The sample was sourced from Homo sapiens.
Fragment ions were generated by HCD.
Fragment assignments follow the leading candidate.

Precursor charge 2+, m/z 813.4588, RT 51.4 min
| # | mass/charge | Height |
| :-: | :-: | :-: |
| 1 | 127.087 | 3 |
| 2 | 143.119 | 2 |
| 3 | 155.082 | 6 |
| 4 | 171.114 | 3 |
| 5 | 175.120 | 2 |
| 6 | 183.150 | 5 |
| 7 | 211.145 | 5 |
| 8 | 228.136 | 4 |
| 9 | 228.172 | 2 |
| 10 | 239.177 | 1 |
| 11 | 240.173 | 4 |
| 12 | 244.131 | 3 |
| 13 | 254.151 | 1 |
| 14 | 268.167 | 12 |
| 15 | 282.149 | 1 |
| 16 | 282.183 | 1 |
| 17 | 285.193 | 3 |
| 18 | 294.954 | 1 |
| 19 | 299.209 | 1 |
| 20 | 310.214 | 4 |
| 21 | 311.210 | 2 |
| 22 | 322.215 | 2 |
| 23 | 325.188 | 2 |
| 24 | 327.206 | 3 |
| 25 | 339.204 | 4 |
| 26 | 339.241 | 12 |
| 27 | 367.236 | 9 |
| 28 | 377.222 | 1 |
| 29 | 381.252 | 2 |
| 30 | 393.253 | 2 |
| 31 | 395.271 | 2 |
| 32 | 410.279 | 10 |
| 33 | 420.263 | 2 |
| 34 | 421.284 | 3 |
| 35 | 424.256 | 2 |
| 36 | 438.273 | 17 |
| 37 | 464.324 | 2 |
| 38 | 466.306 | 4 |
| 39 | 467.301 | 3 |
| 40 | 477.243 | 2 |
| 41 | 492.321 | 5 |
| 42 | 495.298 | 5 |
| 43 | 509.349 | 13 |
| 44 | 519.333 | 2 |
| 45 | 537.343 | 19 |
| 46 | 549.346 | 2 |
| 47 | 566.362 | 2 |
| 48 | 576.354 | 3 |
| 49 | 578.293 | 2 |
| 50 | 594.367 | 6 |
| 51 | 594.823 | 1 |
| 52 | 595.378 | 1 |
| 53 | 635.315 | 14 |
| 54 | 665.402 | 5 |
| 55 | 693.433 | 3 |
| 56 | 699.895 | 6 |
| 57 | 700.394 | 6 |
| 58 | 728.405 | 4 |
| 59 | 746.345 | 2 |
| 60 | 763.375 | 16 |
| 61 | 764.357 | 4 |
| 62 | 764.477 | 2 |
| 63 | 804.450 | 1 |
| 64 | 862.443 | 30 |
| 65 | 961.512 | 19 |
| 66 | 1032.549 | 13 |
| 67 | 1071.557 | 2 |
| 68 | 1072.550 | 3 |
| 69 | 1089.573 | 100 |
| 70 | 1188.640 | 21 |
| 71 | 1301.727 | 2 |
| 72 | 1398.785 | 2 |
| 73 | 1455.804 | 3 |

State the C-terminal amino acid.
Arginine, written R.

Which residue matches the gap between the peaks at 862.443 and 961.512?
Peak-to-peak difference 99.069; matches valine (V), residue mass 99.068.

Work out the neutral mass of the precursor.
It comes to 1624.903 Da, via (m/z − 1.00728) × 2.

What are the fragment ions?
int. GP-CO = 127.087; a2 = 143.119; int. GP = 155.082; b2 = 171.114; y1 = 175.120; int. PL-CO = 183.150; int. PL = 211.145; b3 = 228.136; int. VGP = 254.151; int. GPL = 268.167; int. PLV = 310.214; b4 = 325.188; int. VVQ = 327.206; int. VGPL = 367.236; a5 = 410.279; b5-H2O = 420.263; b5 = 438.273; y4 = 477.243; a6 = 509.349; b6-H2O = 519.333; b6 = 537.343; b7-H2O = 576.354; y5 = 578.293; b7 = 594.367; y12^2 = 594.823; y6 = 635.315; b8 = 665.402; y14^2 = 699.895; y14^2 isotope = 700.394; y15^2 = 728.405; y7-NH3 = 746.345; y7 = 763.375; b9 = 764.477; parent-H2O^2 = 804.450; y8 = 862.443; y9 = 961.512; y10 = 1032.549; y11-H2O = 1071.557; y11-NH3 = 1072.550; y11 = 1089.573; y12 = 1188.640; y13 = 1301.727; y14 = 1398.785; y15 = 1455.804

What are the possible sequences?
AVGPLVGAVVQGTNSTR
P(correct): 99%

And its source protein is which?
Glycerol kinase 2 (GK2, Q14410), residues 8 to 24.

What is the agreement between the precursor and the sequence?
Compared with the calculated m/z (813.4521), the error amounts to +8.2 ppm.

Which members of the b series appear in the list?
b2, b3, b4, b5, b6, b7, b8 and b9.

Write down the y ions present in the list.
y1, y4, y5, y6, y7, y8, y9, y10, y11, y12, y13, y14 and y15.